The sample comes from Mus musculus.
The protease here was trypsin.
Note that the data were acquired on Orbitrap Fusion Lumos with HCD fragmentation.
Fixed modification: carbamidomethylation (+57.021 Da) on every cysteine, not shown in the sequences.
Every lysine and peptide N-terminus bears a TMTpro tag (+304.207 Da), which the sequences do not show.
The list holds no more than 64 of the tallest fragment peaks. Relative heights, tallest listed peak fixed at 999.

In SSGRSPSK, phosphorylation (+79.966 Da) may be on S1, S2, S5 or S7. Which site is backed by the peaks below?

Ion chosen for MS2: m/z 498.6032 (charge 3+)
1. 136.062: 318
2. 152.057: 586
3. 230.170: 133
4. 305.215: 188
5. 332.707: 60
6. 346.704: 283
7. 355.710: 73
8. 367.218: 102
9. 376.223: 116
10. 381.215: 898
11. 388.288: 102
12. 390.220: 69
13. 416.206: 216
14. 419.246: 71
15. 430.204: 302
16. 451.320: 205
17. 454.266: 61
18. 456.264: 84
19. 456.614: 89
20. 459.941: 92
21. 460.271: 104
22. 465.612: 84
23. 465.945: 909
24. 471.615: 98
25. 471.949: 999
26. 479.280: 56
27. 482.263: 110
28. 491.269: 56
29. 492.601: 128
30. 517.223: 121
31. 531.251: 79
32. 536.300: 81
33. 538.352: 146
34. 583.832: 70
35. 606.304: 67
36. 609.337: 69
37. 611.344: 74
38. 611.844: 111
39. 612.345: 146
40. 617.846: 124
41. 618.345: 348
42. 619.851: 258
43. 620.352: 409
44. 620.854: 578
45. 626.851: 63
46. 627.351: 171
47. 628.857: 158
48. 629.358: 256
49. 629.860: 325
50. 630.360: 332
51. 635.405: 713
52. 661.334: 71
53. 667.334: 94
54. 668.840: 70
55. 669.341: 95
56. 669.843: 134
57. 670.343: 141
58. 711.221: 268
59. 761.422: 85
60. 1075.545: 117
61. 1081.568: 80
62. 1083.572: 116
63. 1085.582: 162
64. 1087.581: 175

Placement on S5 fits b5++ at 430.204, y2 at 538.352 and y3 at 635.405; placement on S7 does not. For b4++ at 346.704, b2 at 479.280 and b3 at 536.300, S5 gives a match and placement on S2 gives none. The observation of b4++ at 346.704, b2 at 479.280 and b3 at 536.300 is consistent with S5 and inconsistent with S1. The site is S5: SSGRS(ph)PSK.

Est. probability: 0.99
Peak labels:
305.22: tag ion
346.70: b4++
381.22: b5-H3PO4++
430.20: b5++
451.32: y1
465.95: p-H3PO4+++
479.28: b2
492.60: p-H2O+++
536.30: b3
538.35: y2
635.41: y3
761.42: b5-H3PO4